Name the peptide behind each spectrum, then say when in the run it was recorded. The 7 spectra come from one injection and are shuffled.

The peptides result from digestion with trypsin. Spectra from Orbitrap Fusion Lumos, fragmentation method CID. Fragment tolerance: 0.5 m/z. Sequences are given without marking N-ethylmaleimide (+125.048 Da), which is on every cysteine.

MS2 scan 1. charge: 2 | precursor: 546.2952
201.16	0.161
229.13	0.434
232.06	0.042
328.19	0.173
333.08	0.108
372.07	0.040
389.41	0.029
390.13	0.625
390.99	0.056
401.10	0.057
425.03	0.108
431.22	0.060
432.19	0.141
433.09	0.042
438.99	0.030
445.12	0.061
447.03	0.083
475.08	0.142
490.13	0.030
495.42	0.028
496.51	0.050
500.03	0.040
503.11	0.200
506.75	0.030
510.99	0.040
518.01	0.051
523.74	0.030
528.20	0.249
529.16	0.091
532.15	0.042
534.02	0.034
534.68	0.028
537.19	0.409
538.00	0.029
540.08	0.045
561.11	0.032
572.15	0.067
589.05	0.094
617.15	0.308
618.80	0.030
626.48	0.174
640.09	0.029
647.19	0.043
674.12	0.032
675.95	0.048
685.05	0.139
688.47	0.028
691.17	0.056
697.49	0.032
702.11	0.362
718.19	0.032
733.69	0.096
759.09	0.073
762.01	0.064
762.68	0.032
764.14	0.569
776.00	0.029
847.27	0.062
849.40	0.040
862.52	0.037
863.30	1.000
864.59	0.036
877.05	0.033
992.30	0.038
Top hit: VEVFNIGTGR (almost certain)
Interpreted peaks:
y2: 232.06
y3: 333.08
y4: 390.13
y5: 503.11
y6: 617.15
y7: 764.14
y8: 863.30
y8 2+: 432.19
y9: 992.30
b2: 229.13
b3: 328.19
b4: 475.08
b5: 589.05
b6: 702.11
b7: 759.09
y4-H2O: 372.07
b5-NH3: 572.15
b6-NH3: 685.05
a2: 201.16
a4: 447.03
precursor-H2O 2+: 537.19
y4 M+1: 390.99
Recorded at 46.9 min

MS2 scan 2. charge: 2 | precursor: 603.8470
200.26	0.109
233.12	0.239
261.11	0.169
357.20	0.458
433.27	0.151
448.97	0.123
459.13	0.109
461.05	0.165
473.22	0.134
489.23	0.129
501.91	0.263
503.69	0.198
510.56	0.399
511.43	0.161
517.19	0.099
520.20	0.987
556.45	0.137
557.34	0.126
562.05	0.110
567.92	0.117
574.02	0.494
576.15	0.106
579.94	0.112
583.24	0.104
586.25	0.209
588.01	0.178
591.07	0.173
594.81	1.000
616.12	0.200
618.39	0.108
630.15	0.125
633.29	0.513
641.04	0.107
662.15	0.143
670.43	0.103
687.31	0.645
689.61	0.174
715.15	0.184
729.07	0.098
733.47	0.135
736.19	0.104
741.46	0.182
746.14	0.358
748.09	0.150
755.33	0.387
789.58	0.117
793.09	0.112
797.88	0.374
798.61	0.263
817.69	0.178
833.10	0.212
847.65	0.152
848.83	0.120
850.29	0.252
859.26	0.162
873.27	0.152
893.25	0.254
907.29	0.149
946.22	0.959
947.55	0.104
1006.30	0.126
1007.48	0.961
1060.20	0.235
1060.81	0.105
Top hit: AQNFIIYPIK (almost certain)
Interpreted peaks:
y3: 357.20
y4: 520.20
y5: 633.29
y6: 746.14
y7: 893.25
y8: 1007.48
b4: 461.05
b5: 574.02
b6: 687.31
b7: 850.29
b8: 947.55
precursor-H2O 2+: 594.81
Recorded at 71.4 min

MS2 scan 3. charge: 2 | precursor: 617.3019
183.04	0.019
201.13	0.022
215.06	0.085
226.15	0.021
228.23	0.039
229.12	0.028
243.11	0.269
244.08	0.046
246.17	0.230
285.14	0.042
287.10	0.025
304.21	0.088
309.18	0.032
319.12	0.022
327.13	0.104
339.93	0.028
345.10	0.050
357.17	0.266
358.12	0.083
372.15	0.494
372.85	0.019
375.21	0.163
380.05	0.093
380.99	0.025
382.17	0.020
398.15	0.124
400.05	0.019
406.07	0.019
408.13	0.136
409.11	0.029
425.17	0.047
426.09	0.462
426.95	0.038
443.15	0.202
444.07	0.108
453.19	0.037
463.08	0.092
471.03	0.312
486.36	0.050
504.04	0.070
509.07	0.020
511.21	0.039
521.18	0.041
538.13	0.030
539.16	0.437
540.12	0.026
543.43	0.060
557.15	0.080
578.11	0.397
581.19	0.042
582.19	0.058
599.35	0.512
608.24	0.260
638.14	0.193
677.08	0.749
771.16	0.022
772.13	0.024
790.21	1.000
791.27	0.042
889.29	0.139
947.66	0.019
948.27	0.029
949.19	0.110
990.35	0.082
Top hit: ENTVIVDGSGDK (almost certain)
Interpreted peaks:
y3: 319.12
y4: 406.07
y5: 463.08
y6: 578.11
y7: 677.08
y8: 790.21
y9: 889.29
y10: 990.35
b3: 345.10
b4: 444.07
b5: 557.15
b7: 771.16
b3-H2O: 327.13
b4-H2O: 426.09
b5-H2O: 539.16
b6-H2O: 638.14
precursor-H2O 2+: 608.24
b4-H2O M+1: 426.95
y8 M+1: 791.27
Recorded at 12.6 min

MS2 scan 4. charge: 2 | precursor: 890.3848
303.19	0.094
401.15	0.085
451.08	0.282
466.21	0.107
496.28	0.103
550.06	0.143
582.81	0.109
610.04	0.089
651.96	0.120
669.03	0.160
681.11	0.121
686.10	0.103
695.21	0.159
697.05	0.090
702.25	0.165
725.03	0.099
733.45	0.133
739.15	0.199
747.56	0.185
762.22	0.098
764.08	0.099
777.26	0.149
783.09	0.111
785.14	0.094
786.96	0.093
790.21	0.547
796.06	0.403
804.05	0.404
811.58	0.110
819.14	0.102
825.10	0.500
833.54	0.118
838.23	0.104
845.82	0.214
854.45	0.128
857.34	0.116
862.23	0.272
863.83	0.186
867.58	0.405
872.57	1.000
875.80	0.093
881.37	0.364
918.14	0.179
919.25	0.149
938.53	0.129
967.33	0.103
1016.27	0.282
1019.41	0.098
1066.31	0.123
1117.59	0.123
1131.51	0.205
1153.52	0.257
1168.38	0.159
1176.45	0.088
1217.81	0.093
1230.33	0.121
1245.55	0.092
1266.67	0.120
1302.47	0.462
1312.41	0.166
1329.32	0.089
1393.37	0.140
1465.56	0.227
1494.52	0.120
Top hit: SLNYGNDGYDMVFER (almost certain)
Interpreted peaks:
y3: 451.08
y4: 550.06
y5: 681.11
y6: 796.06
y8: 1016.27
y9: 1131.51
y10: 1245.55
y11: 1302.47
y11 2+: 651.96
y12: 1465.56
y12 2+: 733.45
y13 2+: 790.21
b7: 764.08
b11: 1230.33
b12: 1329.32
b9-NH3: 967.33
b12-NH3: 1312.41
precursor-H2O 2+: 881.37
Recorded at 70.4 min

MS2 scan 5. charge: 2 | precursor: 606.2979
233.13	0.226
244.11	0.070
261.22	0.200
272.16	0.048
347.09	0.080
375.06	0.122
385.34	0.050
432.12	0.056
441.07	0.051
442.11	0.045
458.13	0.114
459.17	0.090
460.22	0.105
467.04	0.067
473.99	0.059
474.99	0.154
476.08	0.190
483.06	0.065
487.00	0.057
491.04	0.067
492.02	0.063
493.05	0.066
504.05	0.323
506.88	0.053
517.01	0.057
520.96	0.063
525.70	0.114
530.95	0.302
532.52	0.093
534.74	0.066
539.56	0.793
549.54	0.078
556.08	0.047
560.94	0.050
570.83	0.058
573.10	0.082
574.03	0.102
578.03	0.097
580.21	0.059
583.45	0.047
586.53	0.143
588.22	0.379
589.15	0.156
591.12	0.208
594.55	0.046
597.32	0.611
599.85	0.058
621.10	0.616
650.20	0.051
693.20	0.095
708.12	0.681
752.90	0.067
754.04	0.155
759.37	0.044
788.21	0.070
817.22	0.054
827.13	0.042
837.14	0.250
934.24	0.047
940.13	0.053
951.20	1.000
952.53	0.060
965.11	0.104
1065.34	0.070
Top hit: FLNESPWYR (highly likely)
Interpreted peaks:
y4: 621.10
y5: 708.12
y6: 837.14
y7: 951.20
y8 2+: 532.52
b3: 375.06
b4: 504.05
b5: 591.12
y7-NH3: 934.24
b4-NH3: 487.00
b5-H2O: 573.10
b5-NH3: 574.03
a2: 233.13
a3: 347.09
y7 2+ or a4: 476.08
precursor-H2O 2+: 597.32
Recorded at 52.4 min

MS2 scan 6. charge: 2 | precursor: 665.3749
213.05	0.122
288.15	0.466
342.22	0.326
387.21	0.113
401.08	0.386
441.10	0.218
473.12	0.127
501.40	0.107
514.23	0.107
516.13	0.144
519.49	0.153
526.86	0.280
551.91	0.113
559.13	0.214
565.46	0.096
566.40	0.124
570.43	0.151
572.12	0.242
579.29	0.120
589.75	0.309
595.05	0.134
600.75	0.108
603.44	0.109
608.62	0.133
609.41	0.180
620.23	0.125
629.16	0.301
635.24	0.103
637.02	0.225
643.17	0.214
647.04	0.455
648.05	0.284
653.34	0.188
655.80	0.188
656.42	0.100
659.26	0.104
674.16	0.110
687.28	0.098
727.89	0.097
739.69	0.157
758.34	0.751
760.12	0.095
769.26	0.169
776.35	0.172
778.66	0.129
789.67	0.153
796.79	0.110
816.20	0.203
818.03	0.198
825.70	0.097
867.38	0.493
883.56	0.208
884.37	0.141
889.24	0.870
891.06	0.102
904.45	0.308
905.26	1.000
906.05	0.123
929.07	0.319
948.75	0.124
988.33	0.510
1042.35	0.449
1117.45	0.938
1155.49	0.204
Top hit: LVEVMDELLLR (almost certain)
Interpreted peaks:
y2: 288.15
y3: 401.08
y4: 514.23
y5: 643.17
y6: 758.34
y7: 889.24
y8: 988.33
y9: 1117.45
y9 2+: 559.13
y10 2+: 608.62
b2: 213.05
b3: 342.22
b4: 441.10
b5: 572.12
b6: 687.28
b7: 816.20
b9: 1042.35
b10: 1155.49
precursor-H2O 2+: 656.42
Recorded at 108.7 min

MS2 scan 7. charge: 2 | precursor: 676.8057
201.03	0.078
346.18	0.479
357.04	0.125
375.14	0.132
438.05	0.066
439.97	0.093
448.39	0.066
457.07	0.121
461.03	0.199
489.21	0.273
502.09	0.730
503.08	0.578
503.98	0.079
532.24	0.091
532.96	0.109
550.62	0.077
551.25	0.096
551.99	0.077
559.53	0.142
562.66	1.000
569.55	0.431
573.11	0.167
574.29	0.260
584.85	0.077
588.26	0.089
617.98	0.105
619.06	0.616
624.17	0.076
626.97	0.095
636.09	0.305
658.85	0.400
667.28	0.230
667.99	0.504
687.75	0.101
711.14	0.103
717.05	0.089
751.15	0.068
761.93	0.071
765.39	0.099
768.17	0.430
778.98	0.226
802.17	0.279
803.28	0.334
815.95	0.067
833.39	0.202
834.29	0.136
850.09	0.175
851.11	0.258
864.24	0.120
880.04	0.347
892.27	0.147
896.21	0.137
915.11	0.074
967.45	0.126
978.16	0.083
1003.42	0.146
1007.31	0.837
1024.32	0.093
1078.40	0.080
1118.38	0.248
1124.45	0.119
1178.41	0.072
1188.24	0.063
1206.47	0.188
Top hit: VDNGSDEFNSIR (almost certain)
Interpreted peaks:
y3: 375.14
y4: 489.21
y5: 636.09
y6: 765.39
y7: 880.04
y8: 967.45
y9: 1024.32
y10 2+: 569.55
b6: 588.26
b7: 717.05
b8: 864.24
b9: 978.16
b11: 1178.41
y3-H2O: 357.04
precursor-H2O 2+: 667.99
Recorded at 23.8 min